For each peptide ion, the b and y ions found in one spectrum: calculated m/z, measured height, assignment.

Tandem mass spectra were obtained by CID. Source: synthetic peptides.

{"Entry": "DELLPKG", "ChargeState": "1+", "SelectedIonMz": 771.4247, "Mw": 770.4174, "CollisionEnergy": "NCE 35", "mzs": [245.077, 301.187, 358.161, 414.271, 471.245, 527.355, 568.298, 656.398, 696.393], "intensities": [81, 999, 183, 96, 52, 240, 25, 246, 18], "ann": ["b2", "y3", "b3", "y4", "b4", "y5", "b5", "y6", "b6"]}

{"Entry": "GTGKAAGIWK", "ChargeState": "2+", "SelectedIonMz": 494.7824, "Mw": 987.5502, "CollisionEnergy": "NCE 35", "mzs": [147.113, 159.076, 216.098, 272.148, 323.190, 333.192, 344.193, 387.237, 415.748, 421.730, 446.276, 466.272, 486.267, 503.298, 543.289, 574.335, 645.372, 656.373, 773.467, 830.488, 842.452, 931.536], "intensities": [15, 16, 1, 1, 1, 85, 10, 32, 140, 5, 11, 36, 999, 33, 7, 73, 194, 93, 13, 50, 103, 1], "ann": ["y1", "b2", "b3", "b7++", "y6++", "y2", "b4", "y7++", "y8++", "b9++", "y3", "y9++", "b6", "y4", "b7", "y5", "y6", "b8", "y7", "y8", "b9", "y9"]}

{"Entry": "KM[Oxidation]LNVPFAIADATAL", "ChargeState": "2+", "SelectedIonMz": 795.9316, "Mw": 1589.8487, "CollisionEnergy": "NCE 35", "mzs": [276.138, 304.187, 375.224, 389.222, 459.249, 490.251, 503.265, 515.791, 551.310, 561.288, 602.333, 608.823, 644.342, 674.372, 694.866, 699.386, 730.384, 745.409, 846.454, 892.477, 917.491, 989.530, 1030.575, 1088.599, 1101.613, 1202.642, 1216.639, 1287.677, 1315.726, 1388.724, 1459.761, 1462.761], "intensities": [10, 31, 30, 22, 11, 38, 48, 30, 27, 187, 999, 58, 124, 218, 333, 59, 960, 65, 117, 10, 202, 905, 656, 68, 231, 24, 95, 124, 23, 28, 3, 2], "ann": ["b2", "y3", "y4", "b3", "b8++", "y5", "b4", "b9++", "b10++", "y6", "b5", "b11++", "b12++", "y7", "b13++", "b6", "b14++", "y8", "b7", "y9", "b8", "y10", "b9", "y11", "b10", "y12", "b11", "b12", "y13", "b13", "b14", "y14"]}

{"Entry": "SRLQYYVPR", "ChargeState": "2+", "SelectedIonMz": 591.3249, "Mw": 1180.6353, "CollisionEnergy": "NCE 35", "mzs": [175.119, 243.145, 244.140, 272.172, 324.677, 349.187, 357.224, 371.240, 406.208, 413.216, 469.758, 485.283, 504.269, 534.303, 547.809, 648.346, 697.367, 811.410, 825.425, 910.478, 938.509, 1007.531], "intensities": [185, 19, 142, 374, 7, 11, 78, 174, 32, 5, 26, 162, 73, 455, 150, 132, 659, 307, 404, 999, 783, 248], "ann": ["y1", "b4++", "b2", "y2", "b5++", "y5++", "b3", "y3", "b6++", "y6++", "y7++", "b4", "b8++", "y4", "y8++", "b5", "y5", "b6", "y6", "b7", "y7", "b8"]}

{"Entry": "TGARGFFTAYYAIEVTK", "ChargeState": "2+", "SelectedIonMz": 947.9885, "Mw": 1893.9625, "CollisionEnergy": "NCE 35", "mzs": [347.229, 386.215, 419.714, 443.236, 455.233, 476.271, 529.282, 536.764, 579.806, 589.356, 590.305, 618.296, 653.814, 660.393, 710.356, 737.373, 755.385, 774.878, 823.456, 824.412, 833.435, 838.421, 868.954, 874.936, 897.465, 909.458, 986.519, 1057.556, 1072.521, 1158.604, 1235.584, 1305.672, 1306.621, 1419.706, 1452.741, 1509.762, 1548.748, 1647.817, 1665.864, 1748.864], "intensities": [100, 175, 75, 103, 124, 269, 112, 145, 46, 187, 86, 315, 596, 368, 228, 388, 149, 410, 647, 345, 584, 286, 608, 999, 758, 507, 225, 386, 862, 193, 475, 60, 622, 736, 77, 122, 606, 565, 11, 239], "ann": ["y3", "b4", "b8++", "b5", "b9++", "y4", "y9++", "b10++", "y10++", "y5", "b6", "b11++", "b12++", "y6", "b13++", "b7", "y13++", "b14++", "y7", "b15++", "y14++", "b8", "y15++", "b16++", "y16++", "b9", "y8", "y9", "b10", "y10", "b11", "y11", "b12", "b13", "y12", "y13", "b14", "b15", "y14", "b16"]}

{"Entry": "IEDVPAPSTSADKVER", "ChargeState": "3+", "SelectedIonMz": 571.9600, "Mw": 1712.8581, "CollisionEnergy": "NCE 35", "mzs": [175.119, 202.119, 243.134, 266.166, 304.162, 358.161, 359.198, 402.714, 403.230, 453.238, 457.229, 496.754, 531.325, 545.280, 554.282, 580.799, 625.319, 629.325, 646.352, 656.325, 678.859, 717.389, 722.372, 736.373, 770.380, 800.894, 804.421, 809.404, 905.469, 910.452, 997.484, 1089.553, 1311.643, 1471.739], "intensities": [7, 2, 82, 8, 10, 107, 32, 14, 7, 13, 175, 15, 23, 86, 240, 11, 3, 999, 11, 21, 52, 5, 5, 796, 12, 99, 10, 21, 5, 1, 22, 1, 1, 1], "ann": ["y1", "y3++", "b2", "y4++", "y2", "b3", "y6++", "y7++", "y3", "y8++", "b4", "y9++", "y4", "y10++", "b5", "y11++", "b6", "y12++", "y5", "b13++", "y13++", "y6", "b7", "y14++", "b15++", "y15++", "y7", "b8", "y8", "b9", "b10", "y10", "b13", "y14"]}

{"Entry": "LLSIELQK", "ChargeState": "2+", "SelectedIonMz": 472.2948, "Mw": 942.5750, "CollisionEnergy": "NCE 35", "mzs": [147.113, 227.175, 259.153, 275.171, 314.207, 359.211, 388.255, 415.753, 427.292, 517.298, 556.334, 630.382, 669.418, 717.414, 797.477, 830.498], "intensities": [8, 265, 1, 6, 36, 9, 15, 14, 10, 48, 10, 54, 5, 999, 17, 27], "ann": ["y1", "b2", "y4++", "y2", "b3", "y6++", "y3", "y7++", "b4", "y4", "b5", "y5", "b6", "y6", "b7", "y7"]}

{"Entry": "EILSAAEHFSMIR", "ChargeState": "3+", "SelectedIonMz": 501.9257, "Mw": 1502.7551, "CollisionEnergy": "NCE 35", "mzs": [175.119, 210.125, 243.134, 288.203, 327.176, 356.218, 395.705, 419.243, 426.217, 443.250, 460.226, 495.745, 499.751, 506.276, 514.287, 531.263, 543.267, 574.779, 585.324, 608.787, 631.322, 653.344, 665.329, 687.864, 714.367, 790.403, 851.426, 919.445, 990.483, 998.494], "intensities": [14, 1, 28, 18, 16, 14, 250, 46, 45, 9, 277, 413, 9, 38, 4, 856, 3, 999, 10, 2, 410, 102, 4, 6, 5, 19, 2, 1, 1, 2], "ann": ["y1", "y3++", "b2", "y2", "y5++", "b3", "y6++", "y3", "b8++", "b4", "y7++", "y8++", "b9++", "y4", "b5", "y9++", "b10++", "y10++", "b6", "b11++", "y11++", "y5", "b12++", "y12++", "b7", "y6", "b8", "y7", "y8", "b9"]}

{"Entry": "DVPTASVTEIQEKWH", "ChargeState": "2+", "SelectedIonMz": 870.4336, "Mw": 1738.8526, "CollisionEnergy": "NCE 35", "mzs": [312.155, 342.156, 413.203, 470.251, 484.240, 485.243, 571.272, 585.301, 599.294, 628.817, 664.336, 670.341, 699.859, 727.352, 763.386, 771.388, 792.899, 812.920, 840.436, 900.431, 969.479, 1013.515, 1070.526, 1141.573, 1169.595, 1256.627, 1270.616, 1327.664, 1398.711, 1428.712, 1525.765, 1584.790, 1624.833], "intensities": [3, 25, 4, 41, 8, 4, 9, 3, 31, 15, 42, 14, 6, 62, 999, 16, 15, 208, 107, 16, 47, 29, 150, 9, 50, 81, 27, 21, 13, 13, 19, 60, 1], "ann": ["b3", "y2", "b4", "y3", "b5", "y7++", "b6", "y9++", "y4", "y10++", "y11++", "b7", "b13++", "y5", "y13++", "b8", "b14++", "y14++", "y6", "b9", "y7", "b10", "y8", "b11", "y9", "y10", "b12", "y11", "b13", "y12", "y13", "b14", "y14"]}

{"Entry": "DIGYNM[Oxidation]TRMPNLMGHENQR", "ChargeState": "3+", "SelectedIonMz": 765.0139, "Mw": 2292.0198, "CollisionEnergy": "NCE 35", "mzs": [229.118, 273.635, 286.140, 303.178, 342.165, 370.675, 417.220, 436.196, 449.203, 484.219, 546.263, 563.246, 598.265, 598.285, 655.287, 663.806, 683.322, 711.829, 740.343, 741.856, 777.349, 792.380, 805.860, 811.329, 865.898, 871.384, 874.389, 922.919, 938.911, 967.430, 984.468, 995.932, 1004.451, 1032.962, 1059.961, 1089.504, 1098.471, 1098.511, 1195.523, 1195.564, 1326.604, 1422.650, 1553.691, 1610.712, 1747.771], "intensities": [62, 19, 108, 54, 88, 64, 109, 102, 54, 36, 236, 92, 229, 229, 235, 173, 309, 668, 999, 372, 56, 153, 101, 55, 198, 412, 156, 675, 95, 94, 140, 137, 159, 888, 144, 73, 187, 187, 43, 43, 40, 58, 10, 22, 6], "ann": ["b2", "y4++", "b3", "y2", "y5++", "y6++", "y3", "y7++", "b4", "b8++", "y4", "b5", "b10++", "y10++", "b11++", "y11++", "y5", "b12++", "y6", "y12++", "b13++", "y13++", "b14++", "b7", "y14++", "y7", "b15++", "y15++", "b16++", "b8", "y8", "b17++", "y16++", "y17++", "b18++", "y18++", "b9", "y9", "b10", "y10", "y11", "b12", "b13", "b14", "b15"]}

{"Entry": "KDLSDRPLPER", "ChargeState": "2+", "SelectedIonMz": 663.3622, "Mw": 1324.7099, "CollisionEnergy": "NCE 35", "mzs": [244.129, 280.140, 304.162, 306.179, 357.213, 358.190, 384.230, 401.214, 441.743, 444.245, 463.259, 485.259, 511.785, 514.298, 541.801, 559.272, 576.306, 599.315, 611.351, 715.373, 767.452, 812.426, 882.479, 925.510, 969.511, 1022.563, 1082.595, 1151.605, 1197.622], "intensities": [12, 1, 3, 2, 14, 5, 112, 28, 13, 11, 1, 14, 4, 9, 999, 113, 16, 135, 148, 41, 113, 1, 38, 27, 10, 9, 3, 107, 5], "ann": ["b2", "b5++", "y2", "y5++", "b3", "b6++", "y6++", "y3", "y7++", "b4", "b8++", "y8++", "b9++", "y4", "y9++", "b5", "b10++", "y10++", "y5", "b6", "y6", "b7", "y7", "b8", "y8", "b9", "y9", "b10", "y10"]}

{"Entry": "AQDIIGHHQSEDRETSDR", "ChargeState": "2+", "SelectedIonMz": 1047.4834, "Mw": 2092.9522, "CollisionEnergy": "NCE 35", "mzs": [377.178, 428.214, 478.226, 544.268, 598.320, 607.268, 735.378, 748.827, 763.369, 808.874, 878.396, 890.422, 960.428, 1000.496, 1087.528, 1094.471, 1216.571, 1331.597, 1359.588, 1487.699, 1553.669, 1616.741, 1919.848], "intensities": [4, 38, 66, 12, 6, 79, 111, 69, 120, 32, 39, 999, 65, 54, 6, 5, 86, 451, 19, 14, 9, 41, 456], "ann": ["y3", "b4", "y4", "b10++", "b6", "y5", "b7", "y12++", "y6", "b14++", "y7", "y15++", "b17++", "b9", "b10", "y9", "b11", "b12", "y11", "b13", "y13", "b14", "b17"]}